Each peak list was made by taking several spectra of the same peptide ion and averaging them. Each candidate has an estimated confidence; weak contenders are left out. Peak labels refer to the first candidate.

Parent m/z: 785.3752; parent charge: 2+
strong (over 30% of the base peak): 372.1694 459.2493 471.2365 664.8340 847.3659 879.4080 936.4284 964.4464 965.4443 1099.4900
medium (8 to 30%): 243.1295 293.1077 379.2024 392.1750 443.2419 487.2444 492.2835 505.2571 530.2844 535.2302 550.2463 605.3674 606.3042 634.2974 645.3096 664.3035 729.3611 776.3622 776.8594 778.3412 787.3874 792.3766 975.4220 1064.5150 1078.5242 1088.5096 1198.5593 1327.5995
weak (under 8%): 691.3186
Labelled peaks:
  459.2493 y4
  530.2844 y5
  645.3096 y6
  792.3766 y7
  879.4080 y8
  936.4284 y9
  1099.4900 y10
  550.2463 y10^2+
  1198.5593 y11
  1327.5995 y12
  664.3035 y12^2+
  243.1295 b2
  372.1694 b3
  471.2365 b4
  634.2974 b5
  691.3186 b6
  778.3412 b7
  443.2419 a4
  606.3042 a5
  776.3622 precursor-H2O^2+
  392.1750 internal EVY
  776.8594 precursor-H2O^2+ iso1
Proposed sequence: LEEVYGSFDAPSQK [confident, 99%]
PTMs: none; Explained intensity: 64%; Bonds covered: 9 of 13; Order not fixed by the main ion series: L1-E2, P11-K14

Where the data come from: Species of origin: Zea mays. Dissociation method: CID.